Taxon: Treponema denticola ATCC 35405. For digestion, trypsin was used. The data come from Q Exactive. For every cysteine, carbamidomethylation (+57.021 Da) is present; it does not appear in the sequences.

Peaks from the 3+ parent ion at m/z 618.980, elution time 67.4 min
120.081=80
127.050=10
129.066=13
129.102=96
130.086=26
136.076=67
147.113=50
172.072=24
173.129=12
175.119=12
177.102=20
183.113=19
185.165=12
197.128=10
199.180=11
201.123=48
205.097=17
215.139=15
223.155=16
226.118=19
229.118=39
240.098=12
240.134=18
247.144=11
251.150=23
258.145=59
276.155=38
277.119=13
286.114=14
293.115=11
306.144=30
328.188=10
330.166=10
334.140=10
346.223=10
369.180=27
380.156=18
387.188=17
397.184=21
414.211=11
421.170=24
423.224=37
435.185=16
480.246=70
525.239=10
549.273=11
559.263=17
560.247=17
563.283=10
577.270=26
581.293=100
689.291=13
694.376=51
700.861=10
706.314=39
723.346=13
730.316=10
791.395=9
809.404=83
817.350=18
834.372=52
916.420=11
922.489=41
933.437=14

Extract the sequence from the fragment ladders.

The 3+ precursor at m/z 618.980 corresponds to a neutral mass of 1853.918 Da.

Series: y; read from: C-terminus; start: water plus a proton (19.018):
y1 147.113: +128.095 = K
y2 276.155: +129.042 = E
y3 423.224: +147.069 = F
y4 480.246: +57.022 = G
y5 581.293: +101.047 = T
y6 694.376: +113.083 = L/I
y7 809.404: +115.028 = D
y8 922.489: +113.085 = L/I
Step from the last y ion to MH+: 932.44 = residues left unassigned

The b series is read from the N-terminus and starts from a proton (1.007):
b2 172.072: +171.065 = perhaps G + N (order unknown)
b3 286.114: +114.042 = N
b4 414.211: +128.097 = K
b5 577.270: +163.059 = Y
b6 706.314: +129.044 = E
b7 834.372: +128.058 = Q
b8 933.437: +99.065 = V

Putting the steps together: <171.065>NKYEQVLDLTGFEK. This is not a full sequence. L stands for leucine or isoleucine, which have the same mass.

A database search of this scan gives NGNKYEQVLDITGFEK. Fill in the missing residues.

NG accounts for the 171.065 gap (calc. 171.064).
Peptide mass: 1853.916 Da (calculated).

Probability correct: 99%
Fragment annotation: 120.081 (imm. F) | 129.102 (y1-18) | 130.086 (y1-17) | 136.076 (imm. Y) | 147.113 (y1) | 172.072 (b2) | 177.102 (int GF-28) | 197.128 (int IT-18) | 201.123 (int LD-28) | 205.097 (int GF) | 215.139 (int IT) | 229.118 (int LD) | 258.145 (y2-18) | 276.155 (y2) | 277.119 (int FE) | 286.114 (b3) | 293.115 (int YE) | 306.144 (int TGF) | 328.188 (int VLD) | 330.166 (int DIT) | 334.140 (int GFE) | 387.188 (int DITG) | 397.184 (b4-17) | 414.211 (b4) | 421.170 (int YEQ) | 423.224 (y3) | 435.185 (int TGFE) | 480.246 (y4) | 559.263 (b5-18) | 560.247 (b5-17) | 563.283 (y5-18) | 577.270 (b5) | 581.293 (y5) | 689.291 (b6-17) | 694.376 (y6) | 706.314 (b6) | 791.395 (y7-18) | 809.404 (y7) | 817.350 (b7-17) | 834.372 (b7) | 916.420 (b8-17) | 922.489 (y8) | 933.437 (b8)